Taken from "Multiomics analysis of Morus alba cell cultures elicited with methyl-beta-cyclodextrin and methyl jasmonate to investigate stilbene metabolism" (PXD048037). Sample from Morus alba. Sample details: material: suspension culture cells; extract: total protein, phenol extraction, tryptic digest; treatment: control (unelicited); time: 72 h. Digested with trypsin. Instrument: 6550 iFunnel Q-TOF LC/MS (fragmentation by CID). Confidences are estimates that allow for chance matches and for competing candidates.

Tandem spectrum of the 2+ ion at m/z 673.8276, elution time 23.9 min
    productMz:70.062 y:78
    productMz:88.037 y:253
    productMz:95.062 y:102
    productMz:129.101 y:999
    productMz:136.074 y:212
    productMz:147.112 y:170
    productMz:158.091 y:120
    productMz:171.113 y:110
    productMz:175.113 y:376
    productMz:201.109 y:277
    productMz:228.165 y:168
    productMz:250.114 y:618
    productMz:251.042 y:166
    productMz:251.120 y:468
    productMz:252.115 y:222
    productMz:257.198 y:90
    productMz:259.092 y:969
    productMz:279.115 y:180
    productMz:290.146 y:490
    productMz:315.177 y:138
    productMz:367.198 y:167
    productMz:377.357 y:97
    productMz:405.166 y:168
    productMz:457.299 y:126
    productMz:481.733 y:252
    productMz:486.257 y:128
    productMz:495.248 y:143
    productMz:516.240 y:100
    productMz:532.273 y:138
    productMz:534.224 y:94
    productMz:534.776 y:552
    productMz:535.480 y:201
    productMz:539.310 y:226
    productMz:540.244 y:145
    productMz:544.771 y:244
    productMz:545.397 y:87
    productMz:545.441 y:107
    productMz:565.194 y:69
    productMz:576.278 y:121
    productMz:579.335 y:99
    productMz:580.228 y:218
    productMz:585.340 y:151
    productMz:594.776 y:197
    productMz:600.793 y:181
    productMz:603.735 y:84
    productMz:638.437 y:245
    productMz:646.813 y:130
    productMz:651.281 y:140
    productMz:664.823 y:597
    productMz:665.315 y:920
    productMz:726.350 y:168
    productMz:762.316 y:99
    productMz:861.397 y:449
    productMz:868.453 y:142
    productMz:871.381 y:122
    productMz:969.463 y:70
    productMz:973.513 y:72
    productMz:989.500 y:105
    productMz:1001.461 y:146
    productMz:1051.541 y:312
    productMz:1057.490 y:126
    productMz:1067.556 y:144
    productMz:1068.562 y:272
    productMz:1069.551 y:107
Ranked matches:
1) EEVKVEVEDDR (0.99)
PTMs: none
Theoretical neutral mass: 1345.6361 Da
Precursor error: +3.3 ppm
Explained intensity: 31%
Bond coverage: 7 of 10
Precursor neutral mass: 1345.641 Da
Order not shown by the fragments: E6-V7, D10-R11
Peaks accounted for:
290.15 y2
405.17 y3
534.22 y4
762.32 y6
861.40 y7
989.50 y8
495.25 y8²⁺
259.09 b2
486.26 b4
1057.49 b9
158.09 y1-NH3
600.79 y10-NH3²⁺
664.82 p-H2O²⁺
665.32 p-NH3²⁺